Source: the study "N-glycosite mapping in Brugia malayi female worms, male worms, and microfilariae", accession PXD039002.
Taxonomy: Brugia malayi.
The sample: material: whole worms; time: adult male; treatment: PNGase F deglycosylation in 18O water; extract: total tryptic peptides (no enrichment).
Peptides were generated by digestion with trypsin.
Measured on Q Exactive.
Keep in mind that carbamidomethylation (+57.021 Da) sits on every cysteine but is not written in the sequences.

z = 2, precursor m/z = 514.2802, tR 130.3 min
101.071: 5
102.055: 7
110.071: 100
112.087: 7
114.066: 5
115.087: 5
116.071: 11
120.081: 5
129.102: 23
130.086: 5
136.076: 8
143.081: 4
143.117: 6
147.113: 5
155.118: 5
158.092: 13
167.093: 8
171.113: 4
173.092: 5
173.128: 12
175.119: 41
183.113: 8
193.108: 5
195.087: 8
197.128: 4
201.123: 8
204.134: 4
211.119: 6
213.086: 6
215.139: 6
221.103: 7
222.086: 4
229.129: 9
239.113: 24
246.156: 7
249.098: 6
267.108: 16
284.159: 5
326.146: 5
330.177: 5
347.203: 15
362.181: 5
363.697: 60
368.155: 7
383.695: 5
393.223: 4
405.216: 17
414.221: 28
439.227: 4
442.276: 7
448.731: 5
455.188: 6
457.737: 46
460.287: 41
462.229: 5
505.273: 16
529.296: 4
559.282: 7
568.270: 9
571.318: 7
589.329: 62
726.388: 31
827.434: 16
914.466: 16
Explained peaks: 175.119 y1; 246.156 y2; 347.203 y3; 460.287 y4; 589.329 y5; 726.388 y6; 363.697 y6 2+; 827.434 y7; 414.221 y7 2+; 914.466 y8; 457.737 y8 2+; 201.123 b2; 439.227 b4; 568.270 b5; 158.092 y1-NH3; 229.129 y2-NH3; 330.177 y3-NH3; 442.276 y4-H2O; 571.318 y5-H2O; 405.216 y7-H2O 2+; 448.731 y8-H2O 2+; 183.113 b2-H2O; 284.159 b3-H2O; 173.128 a2; 505.273 p-H2O 2+; 173.092 int TA; 197.128 int LT-H2O; 211.119 int TH-CO; 215.139 int LT; 221.103 int TH-H2O; 239.113 int TH; 249.098 int HE-H2O; 267.108 int HE; 326.146 int STH; 368.155 int THE; 455.188 int STHE; 102.055 Imm-E; 110.071 Imm-H; 112.087 Imm-R-NH3
Candidate: ISTHELTAR, 99%
Mods: none | Molecular formula: C43H74N14O15 | Mass error: +0.0 ppm | Matched intensity: 82% | Bond coverage: 8 of 8 | Order taken from the database: none